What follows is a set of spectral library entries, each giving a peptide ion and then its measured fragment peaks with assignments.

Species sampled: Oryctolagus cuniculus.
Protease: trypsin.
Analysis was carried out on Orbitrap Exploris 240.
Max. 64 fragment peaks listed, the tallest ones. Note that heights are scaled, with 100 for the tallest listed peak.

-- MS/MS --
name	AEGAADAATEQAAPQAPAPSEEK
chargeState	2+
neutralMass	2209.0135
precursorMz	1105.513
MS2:
138.05:7
204.09:4
226.12:4 (PQ internal)
258.11:17 (b3)
284.12:5
297.16:8 (APQ internal)
301.15:4 (a4)
311.13:5 (b4-H2O)
315.13:7 (GAAD internal)
329.15:11 (b4)
341.15:4
355.16:7
386.17:5
400.18:6 (b5)
426.16:6
443.18:5 (PSEE internal)
444.17:6
457.21:4
465.25:9 (PQAPA internal)
470.19:4
483.22:5
497.20:10 (b6-H2O)
501.23:4
515.21:10 (b6)
541.23:8
558.25:4 (a7)
568.24:9 (b7-H2O)
571.27:6 (y5-H2O)
586.25:12 (b7)
589.28:59 (y5)
611.27:6 (PAPSEE internal)
612.26:8
629.28:4
639.27:5 (b8-H2O)
657.29:9 (b8)
660.32:7 (y6)
669.28:7
687.29:5
739.36:5 (y7-H2O)
740.32:7 (b9-H2O)
757.37:77 (y7)
759.36:4
828.41:28 (y8)
869.37:5 (b10-H2O)
887.38:4 (b10)
907.42:5
939.44:6 (y9-NH3)
1015.43:5 (b11)
1018.48:4
1035.52:4 (y10-H2O)
1053.52:100 (y10)
1068.47:6 (b12-H2O)
1086.47:7 (b12)
1087.50:5
1124.56:28 (y11)
1139.50:4 (b13-H2O)
1157.50:6 (b13)
1195.59:17 (y12)
1306.62:8 (y13-NH3)
1323.66:7 (y13)
1452.69:8 (y14)
1553.74:12 (y15)
1624.78:8 (y16)
1625.76:6
Estimated probability: 99%

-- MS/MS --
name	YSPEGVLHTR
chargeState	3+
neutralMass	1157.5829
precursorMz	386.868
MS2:
110.07:40 (imm(H))
111.12:4
112.09:6 (imm(R-NH3))
114.09:6
115.09:5
116.07:5
119.05:6
120.08:41
129.10:28
130.09:13
136.08:100 (imm(Y))
143.12:5
147.11:16
156.08:32
157.10:8
157.13:8
158.09:8 (y1-NH3)
159.08:4
159.11:69
169.13:7
173.13:6
175.12:43 (y1)
178.09:13
185.09:5
185.16:10
187.11:16
197.13:6
199.11:14
199.18:9
201.12:5
207.11:6 (y3²⁺)
213.16:6
223.11:18 (a2)
225.10:8
227.10:8
243.11:20
246.16:4
251.10:5 (b2)
251.15:4
258.14:5
266.12:8
271.18:7
276.17:8 (y2)
284.12:6 (PEG internal)
288.20:20
341.70:4 (y6²⁺)
374.15:10
378.14:10
378.64:21
397.22:5 (y7-H2O²⁺)
401.29:23
413.23:11 (y3)
429.19:5
464.13:5
487.23:8
500.22:6
526.31:15 (y4)
544.32:6
545.32:9
586.30:7
658.41:5
674.35:5
682.40:25 (y6)
811.44:22 (y7)
Estimated probability: 99%

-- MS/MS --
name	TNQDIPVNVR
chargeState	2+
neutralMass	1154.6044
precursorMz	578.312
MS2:
110.07:12
120.08:8
129.07:10
129.10:21
130.09:13
131.12:9
136.08:5
147.11:16
155.08:3
171.08:5
173.09:7
175.12:15 (y1)
179.09:3
183.15:8 (IP-CO internal)
197.13:3 (PV internal)
199.07:5 (b2-NH3)
211.14:4 (IP internal)
216.10:17 (b2)
226.08:5
242.15:8
244.09:8 (QD internal)
244.16:6
246.18:5
257.16:3 (y2-NH3)
258.14:5
274.19:4 (y2)
287.10:3
292.68:7 (y5²⁺)
295.61:6
301.19:3
301.61:18
310.62:14
311.17:7 (PVN internal)
327.13:4 (b3-NH3)
341.22:9
344.15:3 (b3)
358.14:4 (NQD internal)
371.21:3
374.24:3
388.23:3 (y3)
424.13:6
425.13:13
442.16:9 (b4-NH3)
459.18:9 (b4)
471.78:3
487.31:6
537.23:3
567.33:6 (y5-NH3)
584.35:100 (y5)
592.25:3
598.32:3
601.26:5
618.21:4
670.32:5
697.44:28 (y6)
755.41:4
783.40:8
812.46:22 (y7)
854.46:7
874.48:3
882.47:6
923.50:6 (y8-NH3)
940.52:14 (y8)
1084.63:5
Estimated probability: 99%